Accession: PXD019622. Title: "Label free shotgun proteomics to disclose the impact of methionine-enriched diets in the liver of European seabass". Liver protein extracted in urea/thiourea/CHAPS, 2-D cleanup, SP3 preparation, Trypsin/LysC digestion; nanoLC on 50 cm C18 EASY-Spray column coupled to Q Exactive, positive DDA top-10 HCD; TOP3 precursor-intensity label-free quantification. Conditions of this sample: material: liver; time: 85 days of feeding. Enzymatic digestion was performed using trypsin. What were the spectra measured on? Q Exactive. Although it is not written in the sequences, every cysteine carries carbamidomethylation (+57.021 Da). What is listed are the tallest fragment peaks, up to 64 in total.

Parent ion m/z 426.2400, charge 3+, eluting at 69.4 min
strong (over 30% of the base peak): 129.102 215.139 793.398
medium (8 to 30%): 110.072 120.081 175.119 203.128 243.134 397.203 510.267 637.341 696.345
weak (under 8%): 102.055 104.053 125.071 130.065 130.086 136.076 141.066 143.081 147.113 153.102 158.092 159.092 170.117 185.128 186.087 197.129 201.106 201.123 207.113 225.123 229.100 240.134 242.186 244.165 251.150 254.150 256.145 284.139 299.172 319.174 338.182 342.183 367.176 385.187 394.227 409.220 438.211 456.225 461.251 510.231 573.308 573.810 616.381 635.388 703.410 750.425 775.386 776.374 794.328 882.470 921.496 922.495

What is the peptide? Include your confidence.
LEIKPWTAYR 99%

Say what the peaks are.
793.40: y6, 215.14: a2, 510.27: y4, 696.35: y5, 243.13: b2, 175.12: y1, 397.20: y6(2+), 136.08: Imm-Y, 158.09: y1-NH3, 338.18: y2, 461.25: y7(2+), 573.81: y9-H2O(2+) isotope, 284.14: internal PW, 409.22: y3, 102.06: Imm-E, 256.15: internal PW-CO, 573.31: y9-H2O(2+), 750.43: b6-NH3, 776.37: y6-NH3, 242.19: internal IK, 775.39: y6-H2O, 159.09: Imm-W, 385.19: internal PWT, 922.50: b8-NH3, 921.50: y7, 225.12: b2-H2O, 456.23: internal PWTA, 367.18: internal PWT-H2O